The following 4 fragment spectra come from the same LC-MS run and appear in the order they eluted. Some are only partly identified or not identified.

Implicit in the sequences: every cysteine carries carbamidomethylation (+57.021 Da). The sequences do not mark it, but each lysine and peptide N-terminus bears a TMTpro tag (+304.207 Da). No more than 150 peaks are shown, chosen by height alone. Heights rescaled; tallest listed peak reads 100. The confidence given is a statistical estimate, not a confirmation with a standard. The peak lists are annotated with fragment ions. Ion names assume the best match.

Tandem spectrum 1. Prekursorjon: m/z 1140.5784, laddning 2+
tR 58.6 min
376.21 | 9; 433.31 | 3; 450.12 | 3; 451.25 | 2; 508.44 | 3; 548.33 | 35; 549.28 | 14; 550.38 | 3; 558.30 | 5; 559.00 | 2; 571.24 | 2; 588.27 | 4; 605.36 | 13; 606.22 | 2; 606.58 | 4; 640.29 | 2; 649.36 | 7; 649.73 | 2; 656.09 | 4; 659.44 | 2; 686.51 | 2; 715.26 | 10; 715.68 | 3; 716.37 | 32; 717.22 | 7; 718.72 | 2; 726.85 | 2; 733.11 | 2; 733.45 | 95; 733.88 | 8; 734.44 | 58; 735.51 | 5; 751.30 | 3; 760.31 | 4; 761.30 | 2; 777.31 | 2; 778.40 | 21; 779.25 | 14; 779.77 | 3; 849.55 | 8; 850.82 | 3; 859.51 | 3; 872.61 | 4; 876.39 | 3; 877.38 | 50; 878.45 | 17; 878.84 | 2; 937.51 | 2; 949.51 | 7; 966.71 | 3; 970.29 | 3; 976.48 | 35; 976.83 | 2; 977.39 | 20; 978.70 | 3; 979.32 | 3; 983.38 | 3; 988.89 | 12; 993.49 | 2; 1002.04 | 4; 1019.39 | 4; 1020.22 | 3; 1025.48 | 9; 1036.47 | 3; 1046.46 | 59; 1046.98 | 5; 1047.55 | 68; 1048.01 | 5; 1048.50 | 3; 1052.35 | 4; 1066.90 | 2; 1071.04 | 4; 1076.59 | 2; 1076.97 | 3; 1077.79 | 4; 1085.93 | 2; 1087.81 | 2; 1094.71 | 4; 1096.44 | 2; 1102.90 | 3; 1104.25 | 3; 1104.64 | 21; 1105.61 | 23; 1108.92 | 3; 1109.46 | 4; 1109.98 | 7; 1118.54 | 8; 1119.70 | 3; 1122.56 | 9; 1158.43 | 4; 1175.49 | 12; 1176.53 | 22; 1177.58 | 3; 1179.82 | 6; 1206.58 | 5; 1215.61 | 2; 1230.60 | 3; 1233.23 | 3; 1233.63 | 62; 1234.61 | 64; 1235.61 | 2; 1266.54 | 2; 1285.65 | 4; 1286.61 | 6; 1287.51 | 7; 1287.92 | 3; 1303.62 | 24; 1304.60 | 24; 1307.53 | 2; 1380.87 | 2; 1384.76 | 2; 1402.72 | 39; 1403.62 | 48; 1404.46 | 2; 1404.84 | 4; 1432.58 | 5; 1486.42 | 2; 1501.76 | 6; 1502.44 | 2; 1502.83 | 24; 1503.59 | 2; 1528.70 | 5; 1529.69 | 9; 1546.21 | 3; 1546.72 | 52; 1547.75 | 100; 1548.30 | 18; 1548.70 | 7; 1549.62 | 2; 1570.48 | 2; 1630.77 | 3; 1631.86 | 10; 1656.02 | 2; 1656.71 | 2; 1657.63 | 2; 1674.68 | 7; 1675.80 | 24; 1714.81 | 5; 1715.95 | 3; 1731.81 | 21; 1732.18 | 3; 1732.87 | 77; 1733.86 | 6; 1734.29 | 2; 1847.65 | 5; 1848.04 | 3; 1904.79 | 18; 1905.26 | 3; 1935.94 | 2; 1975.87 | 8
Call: not identified

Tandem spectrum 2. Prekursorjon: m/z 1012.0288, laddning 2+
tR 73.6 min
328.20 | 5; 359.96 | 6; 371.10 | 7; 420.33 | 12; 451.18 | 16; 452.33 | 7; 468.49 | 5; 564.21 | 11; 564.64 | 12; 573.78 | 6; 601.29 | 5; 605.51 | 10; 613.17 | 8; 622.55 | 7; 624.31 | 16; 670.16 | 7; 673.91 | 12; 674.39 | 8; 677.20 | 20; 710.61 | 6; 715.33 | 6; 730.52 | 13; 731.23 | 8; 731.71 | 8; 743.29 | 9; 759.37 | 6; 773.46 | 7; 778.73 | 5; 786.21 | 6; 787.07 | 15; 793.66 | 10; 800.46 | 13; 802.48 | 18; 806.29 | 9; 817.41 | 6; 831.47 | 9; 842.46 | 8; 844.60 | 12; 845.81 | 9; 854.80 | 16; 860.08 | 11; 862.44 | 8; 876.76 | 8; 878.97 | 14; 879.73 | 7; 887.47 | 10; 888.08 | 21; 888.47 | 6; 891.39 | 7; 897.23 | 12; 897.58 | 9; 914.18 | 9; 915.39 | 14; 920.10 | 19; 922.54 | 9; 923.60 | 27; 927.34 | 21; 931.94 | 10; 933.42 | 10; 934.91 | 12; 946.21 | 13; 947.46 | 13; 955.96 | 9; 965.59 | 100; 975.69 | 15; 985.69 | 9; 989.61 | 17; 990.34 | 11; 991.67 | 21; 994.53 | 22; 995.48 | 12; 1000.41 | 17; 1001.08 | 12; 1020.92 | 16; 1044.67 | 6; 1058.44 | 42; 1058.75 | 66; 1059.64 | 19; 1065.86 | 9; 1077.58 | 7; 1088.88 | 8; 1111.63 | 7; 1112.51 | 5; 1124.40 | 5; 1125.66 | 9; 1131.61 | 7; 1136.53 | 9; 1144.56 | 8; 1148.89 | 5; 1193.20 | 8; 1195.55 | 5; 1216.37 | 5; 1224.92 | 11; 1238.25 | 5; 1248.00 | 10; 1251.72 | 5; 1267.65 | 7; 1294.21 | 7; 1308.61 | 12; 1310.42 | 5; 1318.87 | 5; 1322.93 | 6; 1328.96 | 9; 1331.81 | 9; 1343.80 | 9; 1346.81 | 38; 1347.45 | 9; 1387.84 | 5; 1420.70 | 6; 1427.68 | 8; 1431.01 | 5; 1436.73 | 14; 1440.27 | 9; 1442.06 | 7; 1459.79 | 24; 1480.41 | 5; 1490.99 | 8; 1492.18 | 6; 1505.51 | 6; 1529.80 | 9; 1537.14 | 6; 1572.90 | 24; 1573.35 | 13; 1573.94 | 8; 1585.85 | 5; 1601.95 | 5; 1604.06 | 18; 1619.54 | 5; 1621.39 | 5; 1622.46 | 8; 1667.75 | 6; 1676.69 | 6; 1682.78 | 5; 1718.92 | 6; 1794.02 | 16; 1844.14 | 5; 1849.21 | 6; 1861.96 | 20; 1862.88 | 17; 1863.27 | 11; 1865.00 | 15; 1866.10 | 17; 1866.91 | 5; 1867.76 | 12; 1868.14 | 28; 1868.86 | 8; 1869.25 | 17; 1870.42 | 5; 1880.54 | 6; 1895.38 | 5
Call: none found

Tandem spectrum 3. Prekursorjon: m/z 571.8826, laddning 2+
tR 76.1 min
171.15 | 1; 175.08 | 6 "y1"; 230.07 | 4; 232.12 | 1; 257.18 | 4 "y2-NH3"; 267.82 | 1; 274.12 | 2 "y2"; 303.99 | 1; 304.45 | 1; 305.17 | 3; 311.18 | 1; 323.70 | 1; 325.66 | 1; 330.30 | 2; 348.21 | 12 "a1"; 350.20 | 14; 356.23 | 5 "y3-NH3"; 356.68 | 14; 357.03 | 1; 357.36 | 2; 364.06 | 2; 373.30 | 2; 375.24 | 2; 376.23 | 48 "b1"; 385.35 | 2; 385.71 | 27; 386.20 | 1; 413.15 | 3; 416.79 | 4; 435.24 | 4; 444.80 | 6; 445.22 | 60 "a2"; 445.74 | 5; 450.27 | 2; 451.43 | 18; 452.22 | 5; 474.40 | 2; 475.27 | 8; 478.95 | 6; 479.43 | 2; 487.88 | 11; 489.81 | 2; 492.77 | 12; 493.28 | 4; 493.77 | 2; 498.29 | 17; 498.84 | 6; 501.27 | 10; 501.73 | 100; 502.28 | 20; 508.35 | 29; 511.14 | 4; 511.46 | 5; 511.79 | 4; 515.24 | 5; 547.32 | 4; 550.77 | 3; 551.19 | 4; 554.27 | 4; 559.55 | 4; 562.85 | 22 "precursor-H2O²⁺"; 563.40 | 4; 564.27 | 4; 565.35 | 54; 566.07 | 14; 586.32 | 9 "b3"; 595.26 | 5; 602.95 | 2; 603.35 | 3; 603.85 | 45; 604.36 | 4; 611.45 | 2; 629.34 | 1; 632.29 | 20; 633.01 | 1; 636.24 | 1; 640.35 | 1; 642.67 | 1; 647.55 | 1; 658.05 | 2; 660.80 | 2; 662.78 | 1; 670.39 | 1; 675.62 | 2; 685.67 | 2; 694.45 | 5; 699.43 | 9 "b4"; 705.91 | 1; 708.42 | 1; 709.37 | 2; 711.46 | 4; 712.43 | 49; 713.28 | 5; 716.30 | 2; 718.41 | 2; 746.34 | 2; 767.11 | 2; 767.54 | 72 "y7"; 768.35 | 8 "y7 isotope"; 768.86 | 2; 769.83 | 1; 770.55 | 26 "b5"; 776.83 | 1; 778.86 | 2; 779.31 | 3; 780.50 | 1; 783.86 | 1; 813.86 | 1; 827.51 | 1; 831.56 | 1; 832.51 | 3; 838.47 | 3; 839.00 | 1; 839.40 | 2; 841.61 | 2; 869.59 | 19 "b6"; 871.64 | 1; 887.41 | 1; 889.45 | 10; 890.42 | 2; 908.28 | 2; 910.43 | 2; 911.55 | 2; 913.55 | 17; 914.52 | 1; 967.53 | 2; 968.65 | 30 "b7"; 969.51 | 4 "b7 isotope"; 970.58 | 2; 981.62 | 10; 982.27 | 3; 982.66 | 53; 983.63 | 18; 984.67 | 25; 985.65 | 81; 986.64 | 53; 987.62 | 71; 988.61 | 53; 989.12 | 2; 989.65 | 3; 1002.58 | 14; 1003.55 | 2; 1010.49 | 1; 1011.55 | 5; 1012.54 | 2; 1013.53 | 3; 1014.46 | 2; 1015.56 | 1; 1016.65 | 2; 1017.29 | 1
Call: APLLAVVR
Estimated confidence: 0.70

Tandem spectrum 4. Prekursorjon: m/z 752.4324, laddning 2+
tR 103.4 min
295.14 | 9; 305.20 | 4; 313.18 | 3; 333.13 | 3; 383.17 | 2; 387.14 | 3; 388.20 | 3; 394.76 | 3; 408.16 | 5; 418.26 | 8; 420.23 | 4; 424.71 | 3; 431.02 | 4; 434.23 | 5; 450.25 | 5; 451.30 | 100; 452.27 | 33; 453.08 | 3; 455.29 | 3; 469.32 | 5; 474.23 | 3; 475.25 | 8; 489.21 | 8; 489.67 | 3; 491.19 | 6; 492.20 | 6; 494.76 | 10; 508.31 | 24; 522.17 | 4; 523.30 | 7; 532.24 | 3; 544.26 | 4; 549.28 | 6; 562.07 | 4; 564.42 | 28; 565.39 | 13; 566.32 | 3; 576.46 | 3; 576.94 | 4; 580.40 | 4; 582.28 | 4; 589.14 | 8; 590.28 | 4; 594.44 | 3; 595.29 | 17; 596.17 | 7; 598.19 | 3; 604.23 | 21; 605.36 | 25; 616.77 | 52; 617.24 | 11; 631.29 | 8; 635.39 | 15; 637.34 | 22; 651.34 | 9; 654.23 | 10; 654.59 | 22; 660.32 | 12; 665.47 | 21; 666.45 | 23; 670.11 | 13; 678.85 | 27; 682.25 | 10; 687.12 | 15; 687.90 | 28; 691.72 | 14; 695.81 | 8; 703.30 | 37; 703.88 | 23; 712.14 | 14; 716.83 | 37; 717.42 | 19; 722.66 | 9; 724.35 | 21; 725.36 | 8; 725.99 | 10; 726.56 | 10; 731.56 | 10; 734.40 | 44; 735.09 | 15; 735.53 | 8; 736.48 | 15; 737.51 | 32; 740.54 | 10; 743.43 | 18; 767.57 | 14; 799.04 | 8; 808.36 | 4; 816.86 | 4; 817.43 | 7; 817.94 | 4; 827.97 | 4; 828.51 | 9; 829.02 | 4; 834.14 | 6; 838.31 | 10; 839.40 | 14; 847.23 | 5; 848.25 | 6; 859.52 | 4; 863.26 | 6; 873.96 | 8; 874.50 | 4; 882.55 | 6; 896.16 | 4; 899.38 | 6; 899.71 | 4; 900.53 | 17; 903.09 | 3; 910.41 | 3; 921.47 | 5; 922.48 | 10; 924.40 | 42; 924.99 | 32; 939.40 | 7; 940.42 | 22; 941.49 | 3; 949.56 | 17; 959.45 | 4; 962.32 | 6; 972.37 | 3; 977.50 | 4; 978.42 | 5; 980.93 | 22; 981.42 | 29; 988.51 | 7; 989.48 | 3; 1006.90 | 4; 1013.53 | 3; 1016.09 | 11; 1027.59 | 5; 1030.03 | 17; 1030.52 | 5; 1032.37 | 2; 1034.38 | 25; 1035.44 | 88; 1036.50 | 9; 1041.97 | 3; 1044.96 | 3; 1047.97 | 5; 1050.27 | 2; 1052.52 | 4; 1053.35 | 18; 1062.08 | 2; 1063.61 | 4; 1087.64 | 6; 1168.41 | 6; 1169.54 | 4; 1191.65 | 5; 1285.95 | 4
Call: unidentified

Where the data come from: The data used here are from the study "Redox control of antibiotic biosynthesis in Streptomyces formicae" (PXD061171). Source species: Streptomyces formicae. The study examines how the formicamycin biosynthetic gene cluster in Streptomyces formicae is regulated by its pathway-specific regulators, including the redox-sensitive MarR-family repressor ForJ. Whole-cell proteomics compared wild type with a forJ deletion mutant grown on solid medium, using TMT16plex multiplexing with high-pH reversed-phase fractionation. Sample conditions: material: whole-cell biomass; medium: SFM agar; time: 5 days growth. Digest: trypsin. Fragment spectra were generated by CID and measured on Orbitrap Eclipse. Fragment m/z values are accurate only to about 0.5.